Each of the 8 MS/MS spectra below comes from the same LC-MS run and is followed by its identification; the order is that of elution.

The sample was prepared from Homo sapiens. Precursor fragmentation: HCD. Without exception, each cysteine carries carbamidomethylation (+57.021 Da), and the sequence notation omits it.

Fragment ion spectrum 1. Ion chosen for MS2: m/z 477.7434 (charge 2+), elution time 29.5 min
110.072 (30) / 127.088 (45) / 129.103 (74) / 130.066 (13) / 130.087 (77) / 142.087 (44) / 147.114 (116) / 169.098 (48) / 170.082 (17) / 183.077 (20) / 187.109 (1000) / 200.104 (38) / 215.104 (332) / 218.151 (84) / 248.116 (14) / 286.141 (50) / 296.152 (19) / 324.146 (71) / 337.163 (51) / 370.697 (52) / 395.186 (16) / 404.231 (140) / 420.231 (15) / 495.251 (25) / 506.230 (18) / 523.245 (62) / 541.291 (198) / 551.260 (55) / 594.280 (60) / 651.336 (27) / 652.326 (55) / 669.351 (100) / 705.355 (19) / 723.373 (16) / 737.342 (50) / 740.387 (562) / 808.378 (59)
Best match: DVAQHWAK
Est. probability: 99%
Chemical formula: C43H63N13O12 | Precursor mass error: +0.3 ppm | From protein: NF-kappa-B inhibitor-interacting Ras-like protein 2 (NKIRAS2, Q9NYR9) | Taxon: Homo sapiens
Fragment annotation: 110.072 = imm(H), 129.103 = y1-H2O, 130.087 = y1-NH3, 147.114 = y1, 187.109 = a2, 200.104 = internal AQ, 215.104 = b2, 218.151 = y2, 286.141 = b3, 296.152 = internal HW-CO, 324.146 = internal HW, 337.163 = internal AQH, 370.697 = y6^2+, 395.186 = internal HWA, 404.231 = y3, 420.231 = y7^2+, 523.245 = internal AQHW, 541.291 = y4, 551.260 = b5, 652.326 = y5-NH3, 669.351 = y5, 737.342 = b6, 740.387 = y6, 808.378 = b7

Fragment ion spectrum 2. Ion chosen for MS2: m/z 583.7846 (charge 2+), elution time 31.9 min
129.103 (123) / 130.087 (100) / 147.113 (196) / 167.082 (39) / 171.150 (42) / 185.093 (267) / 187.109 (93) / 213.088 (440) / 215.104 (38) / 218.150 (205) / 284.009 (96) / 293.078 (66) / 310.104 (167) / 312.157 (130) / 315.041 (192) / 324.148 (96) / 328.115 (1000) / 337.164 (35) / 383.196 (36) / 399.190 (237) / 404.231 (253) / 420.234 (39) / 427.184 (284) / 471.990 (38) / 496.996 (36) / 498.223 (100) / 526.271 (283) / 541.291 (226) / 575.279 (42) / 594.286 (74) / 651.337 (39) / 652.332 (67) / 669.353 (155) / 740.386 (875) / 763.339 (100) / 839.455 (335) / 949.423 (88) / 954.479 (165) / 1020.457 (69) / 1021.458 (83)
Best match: DPDVAQHWAK
Est. probability: 99%
Chemical formula: C52H75N15O16 | Precursor mass error: +2.6 ppm | From protein: NF-kappa-B inhibitor-interacting Ras-like protein 2 (NKIRAS2, Q9NYR9) | Taxon: Homo sapiens
Fragment annotation: 129.103 = y1-H2O, 130.087 = y1-NH3, 147.113 = y1, 185.093 = a2, 187.109 = internal DV-CO, 213.088 = b2, 215.104 = internal DV, 218.150 = y2, 310.104 = b3-H2O, 312.157 = internal PDV, 324.148 = internal HW, 328.115 = b3, 337.164 = internal AQH, 383.196 = internal PDVA, 399.190 = a4, 404.231 = y3, 420.234 = y7^2+, 427.184 = b4, 498.223 = b5, 526.271 = y9^2+, 541.291 = y4, 669.353 = y5, 740.386 = y6, 763.339 = b7, 839.455 = y7, 949.423 = b8, 954.479 = y8, 1020.457 = b9, 1021.458 = b9 isotope

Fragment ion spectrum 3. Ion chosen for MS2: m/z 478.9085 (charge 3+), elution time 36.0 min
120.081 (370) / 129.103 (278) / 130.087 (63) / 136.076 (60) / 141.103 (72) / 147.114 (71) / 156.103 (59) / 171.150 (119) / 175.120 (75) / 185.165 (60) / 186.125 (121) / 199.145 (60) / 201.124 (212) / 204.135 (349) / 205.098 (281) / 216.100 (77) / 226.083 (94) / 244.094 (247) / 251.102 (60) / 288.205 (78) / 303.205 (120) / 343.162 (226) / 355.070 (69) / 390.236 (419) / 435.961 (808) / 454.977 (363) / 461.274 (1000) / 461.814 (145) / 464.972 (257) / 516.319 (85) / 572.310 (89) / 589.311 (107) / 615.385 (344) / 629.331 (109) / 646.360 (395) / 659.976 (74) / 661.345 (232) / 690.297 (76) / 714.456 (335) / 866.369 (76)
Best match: [Carbamyl]-CKVVVCGQASVGK
Est. probability: 90%
Chemical formula: C58H103N19O19S2 | Precursor mass error: -5.7 ppm | From protein: NF-kappa-B inhibitor-interacting Ras-like protein 2 (NKIRAS2, Q9NYR9) | Taxon: Homo sapiens
Fragment annotation: 129.103 = y1-H2O, 130.087 = y1-NH3, 147.114 = y1, 186.125 = y2-H2O, 204.135 = y2, 303.205 = y3, 390.236 = y4, 461.274 = y5, 572.310 = y6-NH3, 629.331 = y7-NH3, 646.360 = y7

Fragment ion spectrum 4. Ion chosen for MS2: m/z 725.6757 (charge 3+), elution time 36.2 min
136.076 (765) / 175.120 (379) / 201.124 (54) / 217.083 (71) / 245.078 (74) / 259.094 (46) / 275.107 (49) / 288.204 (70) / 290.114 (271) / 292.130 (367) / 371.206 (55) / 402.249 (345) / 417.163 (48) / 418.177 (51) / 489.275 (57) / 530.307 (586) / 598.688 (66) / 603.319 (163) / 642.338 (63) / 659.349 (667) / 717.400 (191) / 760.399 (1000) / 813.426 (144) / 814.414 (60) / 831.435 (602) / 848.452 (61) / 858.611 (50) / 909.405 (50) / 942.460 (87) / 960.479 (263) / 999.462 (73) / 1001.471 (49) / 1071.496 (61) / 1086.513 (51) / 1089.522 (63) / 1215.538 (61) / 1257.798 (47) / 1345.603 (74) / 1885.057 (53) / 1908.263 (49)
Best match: GSYQGALHNASEEATEQNIR
Est. probability: 99%
Chemical formula: C89H139N29O35 | Precursor mass error: +3.0 ppm | From protein: Ral GTPase-activating protein subunit alpha-1 (RALGAPA1, Q6GYQ0) | Taxon: Homo sapiens
Fragment annotation: 136.076 = imm(Y), 175.120 = y1, 217.083 = internal SE, 259.094 = internal EE, 288.204 = y2, 290.114 = b3-H2O, 292.130 = internal YQ, 402.249 = y3, 417.163 = internal ASEE, 418.177 = b4-H2O, 530.307 = y4, 659.349 = y5, 760.399 = y6, 813.426 = y7-H2O, 814.414 = y7-NH3, 831.435 = y7, 942.460 = y8-H2O, 960.479 = y8, 999.462 = b10, 1089.522 = y9, 1215.538 = b12

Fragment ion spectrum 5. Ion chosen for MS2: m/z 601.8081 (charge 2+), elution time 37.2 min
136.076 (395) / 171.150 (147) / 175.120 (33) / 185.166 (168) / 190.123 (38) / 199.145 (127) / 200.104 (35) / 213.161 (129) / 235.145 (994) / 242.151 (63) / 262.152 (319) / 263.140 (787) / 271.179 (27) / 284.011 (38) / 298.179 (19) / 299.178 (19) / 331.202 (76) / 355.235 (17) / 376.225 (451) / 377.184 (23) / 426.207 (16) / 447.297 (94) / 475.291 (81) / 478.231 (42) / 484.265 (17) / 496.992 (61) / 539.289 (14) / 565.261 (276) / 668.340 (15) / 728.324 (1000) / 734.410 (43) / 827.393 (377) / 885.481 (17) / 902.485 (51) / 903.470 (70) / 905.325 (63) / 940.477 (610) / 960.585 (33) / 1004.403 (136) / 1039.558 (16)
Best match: YVLVYSTDSR
Est. probability: 99%
Chemical formula: C54H83N13O18 | Precursor mass error: +3.1 ppm | From protein: NF-kappa-B inhibitor-interacting Ras-like protein 2 (NKIRAS2, Q9NYR9) | Taxon: Homo sapiens
Fragment annotation: 136.076 = imm(Y), 175.120 = y1, 185.166 = internal VL-CO, 213.161 = internal VL, 235.145 = a2, 262.152 = y2, 263.140 = b2, 376.225 = b3, 447.297 = a4, 475.291 = b4, 478.231 = y4, 565.261 = y5, 728.324 = y6, 827.393 = y7, 940.477 = y8

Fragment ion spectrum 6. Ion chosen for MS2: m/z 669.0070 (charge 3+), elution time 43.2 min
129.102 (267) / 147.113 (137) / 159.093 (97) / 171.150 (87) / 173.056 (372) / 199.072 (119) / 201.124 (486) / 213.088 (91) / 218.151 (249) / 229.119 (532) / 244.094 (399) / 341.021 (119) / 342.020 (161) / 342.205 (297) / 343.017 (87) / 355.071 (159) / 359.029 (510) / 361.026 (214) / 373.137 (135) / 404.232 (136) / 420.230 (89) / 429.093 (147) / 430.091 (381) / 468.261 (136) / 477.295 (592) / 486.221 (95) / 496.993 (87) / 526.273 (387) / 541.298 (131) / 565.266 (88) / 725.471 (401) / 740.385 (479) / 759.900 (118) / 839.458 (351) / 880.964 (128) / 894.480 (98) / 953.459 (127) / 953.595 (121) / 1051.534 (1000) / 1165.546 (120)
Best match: [Acetyl]-QEQRRVDPDVAQHWAK
Est. probability: 90%
Chemical formula: C86H133N29O27 | Precursor mass error: +3.3 ppm | From protein: NF-kappa-B inhibitor-interacting Ras-like protein 2 (NKIRAS2, Q9NYR9) | Taxon: Homo sapiens
Fragment annotation: 129.102 = y1-H2O, 147.113 = y1, 159.093 = imm(W), 201.124 = y2-NH3, 218.151 = y2, 404.232 = y3, 420.230 = b6^2+, 468.261 = internal RVDP, 526.273 = b8^2+, 541.298 = y4, 740.385 = b5, 839.458 = b6, 1051.534 = b8

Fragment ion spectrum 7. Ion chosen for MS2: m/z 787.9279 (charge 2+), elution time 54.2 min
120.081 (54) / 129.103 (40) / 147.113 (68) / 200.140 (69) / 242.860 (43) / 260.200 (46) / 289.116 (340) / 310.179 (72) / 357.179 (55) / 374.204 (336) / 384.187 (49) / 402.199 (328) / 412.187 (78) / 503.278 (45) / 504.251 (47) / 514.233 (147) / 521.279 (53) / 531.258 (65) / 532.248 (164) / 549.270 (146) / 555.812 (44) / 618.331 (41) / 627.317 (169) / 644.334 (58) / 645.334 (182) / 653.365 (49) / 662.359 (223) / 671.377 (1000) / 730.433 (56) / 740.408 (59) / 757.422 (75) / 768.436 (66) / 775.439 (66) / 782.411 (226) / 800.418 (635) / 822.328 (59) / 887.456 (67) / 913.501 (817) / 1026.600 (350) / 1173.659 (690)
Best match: SSNIFLLEPANEIK
Est. probability: 99%
Chemical formula: C71H115N17O23 | Precursor mass error: +3.9 ppm | From protein: Ral GTPase-activating protein subunit alpha-1 (RALGAPA1, Q6GYQ0) | Taxon: Homo sapiens
Fragment annotation: 120.081 = imm(F), 129.103 = y1-H2O, 147.113 = y1, 260.200 = y2, 289.116 = b3, 357.179 = internal NEI, 374.204 = a4, 384.187 = b4-H2O, 402.199 = b4, 412.187 = internal EPAN, 521.279 = a5, 531.258 = b5-H2O, 532.248 = b5-NH3, 549.270 = b5, 645.334 = b6-NH3, 653.365 = y6-H2O, 662.359 = b6, 671.377 = y6, 757.422 = b7-H2O, 775.439 = b7, 782.411 = y7-H2O, 800.418 = y7, 887.456 = b8-NH3, 913.501 = y8, 1026.600 = y9, 1173.659 = y10

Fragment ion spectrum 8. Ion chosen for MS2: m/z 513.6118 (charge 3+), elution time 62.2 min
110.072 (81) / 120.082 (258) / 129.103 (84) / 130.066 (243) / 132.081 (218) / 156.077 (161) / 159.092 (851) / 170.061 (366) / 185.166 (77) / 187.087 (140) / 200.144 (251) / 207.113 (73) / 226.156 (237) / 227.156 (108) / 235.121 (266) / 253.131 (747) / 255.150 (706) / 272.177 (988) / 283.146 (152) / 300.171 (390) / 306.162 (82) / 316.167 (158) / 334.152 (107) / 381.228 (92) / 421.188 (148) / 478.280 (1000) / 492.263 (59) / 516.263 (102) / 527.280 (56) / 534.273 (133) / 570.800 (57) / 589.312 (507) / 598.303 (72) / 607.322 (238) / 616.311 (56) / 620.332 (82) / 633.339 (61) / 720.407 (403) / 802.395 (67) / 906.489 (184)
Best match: WLVSFWLEPKPH
Est. probability: 99%
Chemical formula: C78H107N17O16 | Precursor mass error: +3.5 ppm | From protein: Ral GTPase-activating protein subunit alpha-1 (RALGAPA1, Q6GYQ0) | Taxon: Homo sapiens
Fragment annotation: 110.072 = imm(H), 120.082 = imm(F), 156.077 = y1, 159.092 = imm(W), 226.156 = internal PK, 235.121 = y2-H2O, 253.131 = y2, 272.177 = a2, 300.171 = b2, 381.228 = y3, 421.188 = internal SFW, 478.280 = y4, 527.280 = y8^2+, 534.273 = internal SFWL, 570.800 = y9^2+, 589.312 = y5-H2O, 607.322 = y5, 620.332 = y10^2+, 633.339 = b5, 720.407 = y6, 906.489 = y7